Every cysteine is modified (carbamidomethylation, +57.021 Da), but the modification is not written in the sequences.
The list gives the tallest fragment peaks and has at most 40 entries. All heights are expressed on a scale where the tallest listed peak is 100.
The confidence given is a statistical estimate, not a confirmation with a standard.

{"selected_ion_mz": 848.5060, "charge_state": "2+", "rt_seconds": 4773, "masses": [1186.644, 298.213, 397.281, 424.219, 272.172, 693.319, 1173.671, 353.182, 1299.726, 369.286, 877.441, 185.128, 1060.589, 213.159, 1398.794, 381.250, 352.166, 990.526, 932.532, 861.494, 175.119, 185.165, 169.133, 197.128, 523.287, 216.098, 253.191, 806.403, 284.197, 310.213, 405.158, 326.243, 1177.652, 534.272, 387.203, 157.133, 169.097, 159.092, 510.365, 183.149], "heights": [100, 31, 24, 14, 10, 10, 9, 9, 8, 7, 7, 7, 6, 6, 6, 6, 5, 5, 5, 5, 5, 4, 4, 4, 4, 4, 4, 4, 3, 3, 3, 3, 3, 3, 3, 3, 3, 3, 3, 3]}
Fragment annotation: {"y1": 175.12, "y5": 693.32, "y6": 806.40, "y7": 877.44, "y8": 990.53, "y10": 1186.64, "y11": 1299.73, "y12": 1398.79, "b2": 185.13, "b3": 298.21, "b4": 397.28, "b5": 510.37, "a2": 157.13, "a4": 369.29, "internal PV-CO": 169.13, "internal IV-CO": 185.17, "internal PV": 197.13, "internal IV": 213.16, "internal VLA": 284.20, "internal VIP": 310.21, "internal LIV": 326.24, "internal PVLA": 381.25}
Possible peptides:
1) ALIVIPVLAIPEEYR [firm]
Modifications: none
Elemental formula: C81H134N18O21
Mass error: +0.2 ppm
Matched intensity: 72%
Bonds covered: 9 of 14
Observed mass: 1694.997 Da
Residues whose order the peaks leave open: A1-L2, P6-V7, P11-Y14

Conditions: Material from Drosophila melanogaster was analysed. The sample: material: ovary; genotype: transgenic Zucchini-TurboID; treatment: bait: Zucchini-TurboID; extract: streptavidin-enriched biotinylated peptides. Enzyme: trypsin. How were the spectra acquired? On Orbitrap Eclipse, using HCD.